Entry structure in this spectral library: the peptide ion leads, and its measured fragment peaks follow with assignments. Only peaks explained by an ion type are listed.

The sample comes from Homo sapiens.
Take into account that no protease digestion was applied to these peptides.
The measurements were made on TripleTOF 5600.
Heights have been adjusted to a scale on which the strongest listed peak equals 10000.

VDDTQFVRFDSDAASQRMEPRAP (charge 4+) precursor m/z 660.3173
440.265|10000 "y4"
1213.619|9669 "y11"
808.744|5506 "y21 3+"
2309.177|5293 "y20"
215.103|4140 "b2"
187.106|3348 "y2"
2521.128|2348 "y22-H2O"
1415.657|1954 "y13"
2406.121|1940 "y21-H2O"
839.394|1879 "y15 2+"
169.097|1855 "y2-H2O"
1677.811|1783 "y15"
230.111|1674 "int AAS"
700.350|1609 "y6"
330.128|1547 "b3"
1328.645|1371 "y12"
120.081|1329 "imm F"
431.176|1184 "b4"
611.960|1166 "y16 3+"
645.322|1134 "y17 3+ M+1"
332.114|967 "int DDT"
1054.524|948 "y9-NH3"
314.101|876 "int DDT-H2O"
1816.827|851 "y16-NH3"
1124.539|831 "y10-H2O"
116.071|802 "y1"
1914.911|752 "y17-H2O"
644.982|725 "y17 3+"
Reliability: 99%

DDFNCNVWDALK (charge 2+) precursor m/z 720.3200
632.347|10000 "y5"
948.463|9102 "y8"
120.082|7920 "imm F"
1062.518|3738 "y9"
446.259|3547 "y4"
331.236|2969 "y3"
1192.571|2900 "y10-NH3"
1045.479|2791 "y9-NH3"
373.157|2749 "int WDA"
845.448|2200 "y7"
378.130|1841 "b3"
147.109|1763 "y1"
605.295|1733 "y10 2+"
1209.576|1456 "y10"
731.398|1277 "y6"
492.169|1187 "b4"
Reliability: 99%

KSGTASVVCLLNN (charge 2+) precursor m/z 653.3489
946.503|10000 "b10"
230.076|4590 "y2-NH3"
631.343|3350 "b7"
1059.582|2986 "b11"
247.106|2832 "y2"
833.417|2742 "b9"
455.267|2484 "y4-H2O"
730.414|2198 "b8"
1173.643|1865 "b12"
445.237|1523 "b5"
360.188|1349 "y3"
815.402|1339 "b9-H2O"
343.157|1326 "y3-NH3"
712.397|1296 "b8-H2O"
Reliability: 99%

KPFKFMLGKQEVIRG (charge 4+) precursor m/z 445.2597
1649.918|10000 "y14"
886.505|4609 "y8"
573.332|3874 "y5"
701.389|3263 "y6"
345.222|2827 "y3"
1277.699|2094 "y11"
999.600|2032 "y9"
500.298|2003 "y9 2+"
684.364|1833 "y6-NH3"
440.996|1738 "p-NH3 4+"
829.480|1734 "y7"
1552.877|1510 "y13"
345.233|1480 "a3"
1405.815|1468 "y12"
550.635|1374 "y14 3+"
1130.633|1256 "y10"
869.478|960 "y8-NH3"
120.083|918 "imm F"
232.144|858 "y2"
764.420|790 "int PFKFML"
373.223|788 "b3"
1205.669|776 "b10"
703.399|712 "y12 2+"
215.114|704 "y2-NH3"
328.197|633 "y3-NH3"
Reliability: 99%